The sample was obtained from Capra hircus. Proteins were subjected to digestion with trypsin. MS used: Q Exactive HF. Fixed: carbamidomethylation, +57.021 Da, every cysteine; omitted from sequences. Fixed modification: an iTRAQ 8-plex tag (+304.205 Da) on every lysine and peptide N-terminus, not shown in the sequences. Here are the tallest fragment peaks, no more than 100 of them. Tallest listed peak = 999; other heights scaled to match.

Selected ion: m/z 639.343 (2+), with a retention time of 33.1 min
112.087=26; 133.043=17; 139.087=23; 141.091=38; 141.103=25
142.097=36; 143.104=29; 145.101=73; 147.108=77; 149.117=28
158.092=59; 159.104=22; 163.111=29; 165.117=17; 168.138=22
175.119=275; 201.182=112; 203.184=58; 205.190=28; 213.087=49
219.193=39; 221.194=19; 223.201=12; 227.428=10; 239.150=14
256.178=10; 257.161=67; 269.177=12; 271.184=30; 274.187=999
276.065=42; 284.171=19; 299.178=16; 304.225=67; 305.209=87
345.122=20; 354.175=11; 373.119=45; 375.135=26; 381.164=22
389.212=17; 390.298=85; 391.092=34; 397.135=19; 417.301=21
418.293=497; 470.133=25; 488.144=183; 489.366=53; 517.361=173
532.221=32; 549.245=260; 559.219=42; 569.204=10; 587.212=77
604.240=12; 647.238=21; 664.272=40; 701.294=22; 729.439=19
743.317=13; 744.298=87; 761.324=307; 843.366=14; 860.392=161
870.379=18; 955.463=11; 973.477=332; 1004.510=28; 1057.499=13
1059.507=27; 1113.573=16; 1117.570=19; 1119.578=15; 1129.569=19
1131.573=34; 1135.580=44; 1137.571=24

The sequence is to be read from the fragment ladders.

Neutral mass 1276.671 Da (precursor m/z 639.343, 2+).

y ladder (C-terminus first), start = water + proton (19.018):
y1 175.119: +156.101 = R
y2 274.187: +99.068 = V
y3 389.212: +115.025 = D
y4 549.245: +160.033 = C(+57.02)
y5 664.272: +115.027 = D
y6 761.324: +97.052 = P
y7 860.392: +99.068 = V
Subtract the last y ion from the whole peptide (MH+): 417.29 = L/I with the terminal +304.21

b series, read from the N-terminus, beginning at a proton (1.007):
b1 418.293: +417.286 = L/I with the terminal +304.21
b2 517.361: +99.068 = V
b4 729.439: +212.078 = a gap, perhaps D + P
b6 1004.510: +275.071 = a gap, perhaps C(+57.02) + D
Gap from the last b ion to MH+ - H2O: 255.16 = a gap, perhaps R + V

The matching peptide is LVPDCDVR; 1276.675 Da is its calculated mass. The steps do not tell L from I, so the letters chosen there are not shown by the ladders.

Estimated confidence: confident
Explained peaks:
112.087 → R-NH3 immonium
133.043 → C(cam) immonium
158.092 → y1-NH3
175.119 → y1
213.087 → int. PD
256.178 → y2-H2O
257.161 → y2-NH3
274.187 → y2
276.065 → int. DC
373.119 → int. PDC
375.135 → int. CDV
381.164 → y6++
389.212 → y3
390.298 → a1
391.092 → int. DCD
418.293 → b1
488.144 → int. PDCD
489.366 → a2
517.361 → b2
532.221 → y4-NH3
549.245 → y4
587.212 → int. PDCDV
647.238 → y5-NH3
664.272 → y5
729.439 → b4
743.317 → y6-H2O
744.298 → y6-NH3
761.324 → y6
843.366 → y7-NH3
860.392 → y7
1004.510 → b6